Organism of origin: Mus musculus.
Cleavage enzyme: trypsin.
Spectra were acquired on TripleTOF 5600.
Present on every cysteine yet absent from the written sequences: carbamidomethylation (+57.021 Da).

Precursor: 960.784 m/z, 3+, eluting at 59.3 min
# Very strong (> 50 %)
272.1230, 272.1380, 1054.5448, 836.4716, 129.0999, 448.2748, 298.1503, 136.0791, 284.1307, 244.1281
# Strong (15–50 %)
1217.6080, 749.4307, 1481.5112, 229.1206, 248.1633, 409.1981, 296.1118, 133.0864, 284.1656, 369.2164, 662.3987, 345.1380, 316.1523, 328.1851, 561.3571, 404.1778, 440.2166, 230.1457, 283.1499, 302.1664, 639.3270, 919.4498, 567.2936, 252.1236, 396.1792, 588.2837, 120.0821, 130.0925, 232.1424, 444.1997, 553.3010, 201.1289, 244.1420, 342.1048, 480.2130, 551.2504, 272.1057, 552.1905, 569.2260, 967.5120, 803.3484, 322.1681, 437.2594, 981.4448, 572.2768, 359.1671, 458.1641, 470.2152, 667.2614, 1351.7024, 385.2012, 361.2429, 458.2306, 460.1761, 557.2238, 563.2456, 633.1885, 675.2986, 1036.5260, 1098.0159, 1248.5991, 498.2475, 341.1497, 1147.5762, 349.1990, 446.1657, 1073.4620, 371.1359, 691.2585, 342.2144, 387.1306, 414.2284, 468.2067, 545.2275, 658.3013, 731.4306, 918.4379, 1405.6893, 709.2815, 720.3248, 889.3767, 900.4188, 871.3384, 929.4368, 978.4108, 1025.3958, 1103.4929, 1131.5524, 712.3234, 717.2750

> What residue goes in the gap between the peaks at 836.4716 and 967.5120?
The step is 131.0404; methionine (M) has residue mass 131.0405 and matches it.

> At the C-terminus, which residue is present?
K, lysine.

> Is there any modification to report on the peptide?
No reportable modification.

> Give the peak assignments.
248.1633: y2 +TK
361.2429: y3 +L
448.2748: y4 +S
561.3571: y5 +L
662.3987: y6 +T
749.4307: y7 +S
836.4716: y8 +S
967.5120: y9 +M
1054.5448: y10 +S
1217.6080: y11 +Y
1405.6893: y13 +ST
1098.0159: y20(2+)
272.1230: b3 +DGV
385.2012: b4 +L
230.1457: y2-18
731.4306: y7-18
1036.5260: y10-18
981.4448: y18-17(2+)
244.1281: a3
316.1523: LDS internal
328.1851: VLD internal
345.1380: TDQ internal

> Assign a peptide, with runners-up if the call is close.
DGVLDSVTDQDSKDSTYSMSSTLSLTK
Estimated confidence: near certain

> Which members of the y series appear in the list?
y2, y3, y4, y5, y6, y7, y8, y9, y10, y11, y13 and y20.